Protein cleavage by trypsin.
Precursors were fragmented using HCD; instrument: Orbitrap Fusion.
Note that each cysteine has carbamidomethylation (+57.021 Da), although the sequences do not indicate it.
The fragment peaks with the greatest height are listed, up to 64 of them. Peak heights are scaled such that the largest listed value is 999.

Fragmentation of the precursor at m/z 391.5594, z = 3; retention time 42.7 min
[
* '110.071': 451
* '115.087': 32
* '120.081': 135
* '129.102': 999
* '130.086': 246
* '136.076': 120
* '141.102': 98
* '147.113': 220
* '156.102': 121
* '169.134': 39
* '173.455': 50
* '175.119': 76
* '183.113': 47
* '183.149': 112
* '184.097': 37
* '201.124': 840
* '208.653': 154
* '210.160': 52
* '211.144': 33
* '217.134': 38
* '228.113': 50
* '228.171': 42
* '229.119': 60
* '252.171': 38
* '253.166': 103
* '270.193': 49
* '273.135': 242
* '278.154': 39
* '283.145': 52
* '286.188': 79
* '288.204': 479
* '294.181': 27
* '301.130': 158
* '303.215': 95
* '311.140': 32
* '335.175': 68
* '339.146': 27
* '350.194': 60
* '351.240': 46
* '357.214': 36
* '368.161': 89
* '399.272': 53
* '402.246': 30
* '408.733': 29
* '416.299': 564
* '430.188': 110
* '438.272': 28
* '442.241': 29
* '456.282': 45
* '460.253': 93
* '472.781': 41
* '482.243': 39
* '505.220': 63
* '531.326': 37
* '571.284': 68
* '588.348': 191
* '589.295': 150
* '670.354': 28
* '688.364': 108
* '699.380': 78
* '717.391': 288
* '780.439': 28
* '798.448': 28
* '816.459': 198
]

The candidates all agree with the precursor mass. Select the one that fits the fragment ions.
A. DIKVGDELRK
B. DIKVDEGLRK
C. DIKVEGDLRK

It is C, DIKVEGDLRK.

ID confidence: high
Fragment annotation:
mz,ion
147.113,y1
303.215,y2
416.299,y3
208.653,y3^2+
531.326,y4
588.348,y5
717.391,y6
816.459,y7
408.733,y7^2+
472.781,y8^2+
229.119,b2
357.214,b3
456.282,b4
129.102,y1-H2O
130.086,y1-NH3
286.188,y2-NH3
399.272,y3-NH3
699.380,y6-H2O
350.194,y6-H2O^2+
798.448,y7-H2O
438.272,b4-H2O
201.124,a2
228.171,int KV
270.193,int LR
442.241,int GDLR